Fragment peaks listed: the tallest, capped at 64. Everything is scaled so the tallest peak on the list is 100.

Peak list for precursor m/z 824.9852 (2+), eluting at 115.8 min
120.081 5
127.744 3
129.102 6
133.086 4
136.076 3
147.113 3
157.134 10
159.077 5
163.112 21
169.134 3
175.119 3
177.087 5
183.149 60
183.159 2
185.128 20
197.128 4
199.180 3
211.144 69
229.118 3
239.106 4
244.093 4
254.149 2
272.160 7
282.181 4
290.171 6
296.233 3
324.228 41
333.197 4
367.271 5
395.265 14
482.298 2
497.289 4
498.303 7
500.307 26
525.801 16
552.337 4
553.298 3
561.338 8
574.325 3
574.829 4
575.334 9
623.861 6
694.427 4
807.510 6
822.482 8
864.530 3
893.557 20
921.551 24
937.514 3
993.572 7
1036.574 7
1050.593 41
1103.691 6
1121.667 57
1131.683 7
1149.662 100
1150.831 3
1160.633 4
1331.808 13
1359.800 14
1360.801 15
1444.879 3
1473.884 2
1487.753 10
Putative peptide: IDLRPVLGEGVPILAS - firm
Molecular formula: C75H129N19O22
Monoisotopic mass: 1647.9560 Da
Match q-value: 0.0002
Protein match: Cullin-associated NEDD8-dissociated protein 1 (CAND1, Q86VP6)
Protein positions: 642-657
Specificity: one end was not made by the enzyme
Peak assignments:
159.077: y2-H2O
177.087: y2
229.118: b2
244.093: internal GEG
254.149: internal GVP
272.160: y3-H2O
290.171: y3
324.228: internal PIL
395.265: internal PILA
482.298: y5-H2O
497.289: b9++
498.303: b4
500.307: y5
525.801: b10++
553.298: internal PVLGEG
575.334: b11++
623.861: b12++
694.427: b6
807.510: b7
864.530: b8
993.572: b9
1050.593: b10
1121.667: a11
1149.662: b11
1331.808: a13
1359.800: b13
1360.801: b13 isotope

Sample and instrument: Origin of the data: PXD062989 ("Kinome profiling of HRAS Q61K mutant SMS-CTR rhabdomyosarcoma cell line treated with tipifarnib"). Sample from Homo sapiens. Sample details: strain: SMS-CTR; material: rhabdomyosarcoma cell line; genotype: HRAS Q61K mutant; extract: multiplexed kinase inhibitor bead enrichment. Digestion: trypsin. MS instrument: Q Exactive HF | fragmentation: HCD.